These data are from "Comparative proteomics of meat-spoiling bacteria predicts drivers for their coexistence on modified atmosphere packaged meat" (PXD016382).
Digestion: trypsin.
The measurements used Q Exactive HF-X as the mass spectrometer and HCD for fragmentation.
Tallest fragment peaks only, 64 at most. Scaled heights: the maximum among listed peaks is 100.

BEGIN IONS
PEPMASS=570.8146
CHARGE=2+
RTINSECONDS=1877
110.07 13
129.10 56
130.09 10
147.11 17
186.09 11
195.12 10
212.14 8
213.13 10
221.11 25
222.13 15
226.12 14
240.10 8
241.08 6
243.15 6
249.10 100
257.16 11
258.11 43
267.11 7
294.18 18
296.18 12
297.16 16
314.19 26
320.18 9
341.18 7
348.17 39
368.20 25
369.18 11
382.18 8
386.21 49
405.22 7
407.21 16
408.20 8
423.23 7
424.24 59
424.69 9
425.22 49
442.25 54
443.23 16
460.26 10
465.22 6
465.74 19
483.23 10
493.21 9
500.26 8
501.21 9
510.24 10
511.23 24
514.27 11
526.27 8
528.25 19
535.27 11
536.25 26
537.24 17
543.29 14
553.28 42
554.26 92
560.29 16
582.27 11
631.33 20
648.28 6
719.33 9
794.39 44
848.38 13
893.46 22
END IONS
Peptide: LPHEYPVGTK
Certainty: very likely
Could also be: none
Formula: C53H81N13O15 | Calculated monoisotopic mass: 1139.5975 Da | Precursor error: +15.0 ppm | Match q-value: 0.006 | Measured neutral mass: 1139.615 Da
Interpreted peaks: y1-H2O at 129.10, b8 at 893.46, y8²⁺ at 465.74, y1 at 147.11, immonium H at 110.07, y9²⁺ at 514.27, y1-NH3 at 130.09